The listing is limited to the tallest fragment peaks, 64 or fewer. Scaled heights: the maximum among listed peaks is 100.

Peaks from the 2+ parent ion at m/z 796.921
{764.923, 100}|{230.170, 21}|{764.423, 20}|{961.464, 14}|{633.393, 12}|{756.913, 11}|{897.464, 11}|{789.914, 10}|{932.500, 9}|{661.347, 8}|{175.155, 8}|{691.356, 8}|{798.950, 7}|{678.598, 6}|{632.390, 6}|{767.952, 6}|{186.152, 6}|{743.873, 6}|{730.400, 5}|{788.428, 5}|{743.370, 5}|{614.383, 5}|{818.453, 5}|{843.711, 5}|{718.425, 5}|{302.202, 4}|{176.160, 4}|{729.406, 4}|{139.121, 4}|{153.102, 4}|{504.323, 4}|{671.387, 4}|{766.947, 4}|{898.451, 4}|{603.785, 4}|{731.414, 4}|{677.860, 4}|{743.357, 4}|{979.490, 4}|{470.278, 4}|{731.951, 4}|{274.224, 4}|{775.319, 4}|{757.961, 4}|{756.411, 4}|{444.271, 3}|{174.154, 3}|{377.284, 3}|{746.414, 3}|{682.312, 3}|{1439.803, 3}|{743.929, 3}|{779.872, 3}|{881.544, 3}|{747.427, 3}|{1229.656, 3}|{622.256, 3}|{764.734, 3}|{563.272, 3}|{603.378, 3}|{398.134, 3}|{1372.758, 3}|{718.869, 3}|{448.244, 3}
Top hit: (tmt)-AM(ox)NVNADNAAK(tmt) - fairly confident
PTMs: a TMT 6/10/11-plex tag on the N-terminus, oxidation on M2 and a TMT 6/10/11-plex tag on K11
Molecular formula: C60[13C]8H115N17[15N]2O22S
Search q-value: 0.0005
From protein: GST N-terminal domain-containing protein (HaLaN_09902, A0A699YXH6)
Residues: 170-180
Peak identities:
{764.923, 100} n/a|{230.170, 21} cleaved tag|{764.423, 20} n/a|{961.464, 14} b7|{633.393, 12} n/a|{756.913, 11} n/a|{897.464, 11} b7-64|{789.914, 10} n/a|{932.500, 9} y7|{661.347, 8} b4|{175.155, 8} n/a|{691.356, 8} n/a|{798.950, 7} n/a|{678.598, 6} n/a|{632.390, 6} y4|{767.952, 6} n/a|{186.152, 6} n/a|{743.873, 6} n/a|{730.400, 5} y5-17|{788.428, 5} parent-17(2+)|{743.370, 5} n/a|{614.383, 5} y4-18|{818.453, 5} y6|{843.711, 5} n/a|{718.425, 5} n/a|{302.202, 4} n/a|{176.160, 4} n/a|{729.406, 4} y5-18|{139.121, 4} n/a|{153.102, 4} n/a|{504.323, 4} n/a|{671.387, 4} n/a|{766.947, 4} n/a|{898.451, 4} n/a|{603.785, 4} n/a|{731.414, 4} n/a|{677.860, 4} n/a|{743.357, 4} n/a|{979.490, 4} n/a|{470.278, 4} n/a|{731.951, 4} n/a|{274.224, 4} n/a|{775.319, 4} n/a|{757.961, 4} n/a|{756.411, 4} n/a|{444.271, 3} n/a|{174.154, 3} n/a|{377.284, 3} n/a|{746.414, 3} n/a|{682.312, 3} n/a|{1439.803, 3} n/a|{743.929, 3} n/a|{779.872, 3} n/a|{881.544, 3} n/a|{747.427, 3} y5|{1229.656, 3} n/a|{622.256, 3} n/a|{764.734, 3} n/a|{563.272, 3} n/a|{603.378, 3} n/a|{398.134, 3} n/a|{1372.758, 3} n/a|{718.869, 3} n/a|{448.244, 3} b2

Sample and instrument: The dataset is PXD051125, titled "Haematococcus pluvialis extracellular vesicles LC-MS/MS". The sample: organism: Haematococcus pluvialis; material: extracellular vesicles from culture medium; treatment: high light (350 µmol/m2/s) and sodium acetate (45 mM) stress; extract: exosome protein extraction kit, tryptic peptides; method: TMT labelling, HPLC fractionation, LC-MS/MS. Protease used: trypsin.